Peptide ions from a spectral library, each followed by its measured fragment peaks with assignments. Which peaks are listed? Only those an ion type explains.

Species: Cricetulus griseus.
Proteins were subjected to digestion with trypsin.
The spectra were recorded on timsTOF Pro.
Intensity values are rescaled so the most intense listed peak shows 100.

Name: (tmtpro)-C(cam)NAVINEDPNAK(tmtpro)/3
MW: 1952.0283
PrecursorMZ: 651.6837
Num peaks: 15
305.213 13 cleaved tag
451.317 39 y1
465.244 19 b1
522.354 31 y2
579.285 76 b2
619.371 16 y3-NH3
622.328 30 a3
636.397 36 y3
716.417 11 y4-NH3
721.397 26 a4
733.449 73 y4
749.389 100 b4
848.477 9 y5
862.476 21 b5
1105.561 5 b7
Confidence: 99%